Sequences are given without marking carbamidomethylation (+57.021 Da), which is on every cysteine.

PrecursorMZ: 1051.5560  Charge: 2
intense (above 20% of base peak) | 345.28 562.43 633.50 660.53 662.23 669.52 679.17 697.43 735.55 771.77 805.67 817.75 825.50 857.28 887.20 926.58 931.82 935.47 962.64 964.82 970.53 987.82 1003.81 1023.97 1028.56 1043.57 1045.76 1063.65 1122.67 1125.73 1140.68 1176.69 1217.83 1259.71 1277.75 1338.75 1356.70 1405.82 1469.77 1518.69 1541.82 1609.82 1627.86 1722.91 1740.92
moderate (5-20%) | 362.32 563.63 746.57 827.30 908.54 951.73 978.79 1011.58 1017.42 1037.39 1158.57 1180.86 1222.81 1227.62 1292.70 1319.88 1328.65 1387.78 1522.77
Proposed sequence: SLETEHKTLTSEIASLQSK
P(correct): 0.99
Chemical formula: C89H152N24O34
Calculated monoisotopic mass: 2101.0903 Da
Precursor error: +3.4 ppm
Matched intensity: 53%
Source protein: Dolichyl-diphosphooligosaccharide--protein glycosyltransferase subunit 1 (RPN1, A0A6J0U621)
Location: 510-528
Protein's organism: Pogona vitticeps
Measured neutral mass: 2101.097 Da
Order not shown by the fragments: S1-L2, T4-H6, Q17-S18
Peak assignments: y3 = 362.32 | y5 = 562.43 | y6 = 633.50 | y7 = 746.57 | y9 = 962.64 | y10 = 1063.65 | y11 = 1176.69 | y12 = 1277.75 | y13 = 1405.82 | y16(2+) = 887.20 | y17(2+) = 951.73 | b6 = 697.43 | b7 = 825.50 | b8 = 926.58 | b10 = 1140.68 | b11 = 1227.62 | b12 = 1356.70 | b12(2+) = 679.17 | b13 = 1469.77 | b13(2+) = 735.55 | b15 = 1627.86 | b16 = 1740.92 | b18(2+) = 978.79 | y3-NH3 = 345.28 | y12-H2O = 1259.71 | y13-H2O = 1387.78 | b8-H2O = 908.54 | b10-H2O = 1122.67 | b12-H2O = 1338.75 | b14-H2O = 1522.77 | b15-H2O = 1609.82 | b16-H2O = 1722.91 | a9 = 1011.58

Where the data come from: The sample was prepared from Pogona vitticeps. The digestion used trypsin. Instrument of acquisition: Orbitrap Fusion Lumos. Fragment tolerance: 0.5 m/z.